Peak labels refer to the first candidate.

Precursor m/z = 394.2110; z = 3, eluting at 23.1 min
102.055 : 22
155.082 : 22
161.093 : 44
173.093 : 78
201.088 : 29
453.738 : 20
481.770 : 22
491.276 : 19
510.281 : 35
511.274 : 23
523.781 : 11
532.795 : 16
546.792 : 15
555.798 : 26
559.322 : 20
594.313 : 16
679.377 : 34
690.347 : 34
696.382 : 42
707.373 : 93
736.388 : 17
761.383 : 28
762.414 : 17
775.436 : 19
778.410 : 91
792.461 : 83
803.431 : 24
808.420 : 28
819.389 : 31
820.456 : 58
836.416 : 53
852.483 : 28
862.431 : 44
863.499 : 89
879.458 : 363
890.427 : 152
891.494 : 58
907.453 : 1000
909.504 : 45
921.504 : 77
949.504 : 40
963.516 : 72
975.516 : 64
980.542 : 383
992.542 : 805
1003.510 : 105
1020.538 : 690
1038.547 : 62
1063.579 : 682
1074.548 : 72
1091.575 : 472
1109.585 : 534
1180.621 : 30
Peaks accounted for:
- y2 +AA, 161.093
- y5 +REL, 559.322
- y6 +H, 696.382
- y7 +R, 852.483
- y8 +Q, 980.542
- y9 +E, 1109.585
- b2 +AE, 201.088
- b6, 778.410
- b7 +E, 907.453
- b8 +L, 1020.538
- b9 +A, 1091.575
- y8-NH3, 963.516
- y8-H2O++, 481.770
- b6-NH3, 761.383
- b7-NH3, 890.427
- b8-NH3, 1003.510
- b9-NH3, 1074.548
- a2, 173.093
- a7, 879.458
- a8, 992.542
- a9, 1063.579
- parent, 1180.621
- imm(E), 102.055
Leading candidate: AEQRHRELAA
Probability correct: 99%
Modified residues: none | Formula: C48H81N19O16 | Theoretical neutral mass: 1179.6109 Da | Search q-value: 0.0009 | Protein: Probable ATP-dependent RNA helicase DHX40 (DHX40, Q8IX18) | Species: Homo sapiens

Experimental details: Species sampled: Homo sapiens. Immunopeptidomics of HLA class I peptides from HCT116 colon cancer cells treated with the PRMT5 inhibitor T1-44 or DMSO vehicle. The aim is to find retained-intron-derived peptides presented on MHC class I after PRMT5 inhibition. Experimental condition: strain: HCT116; material: colon cancer cells. A protease was not used on the sample before the peptides were measured. Data acquired on Orbitrap Fusion Lumos.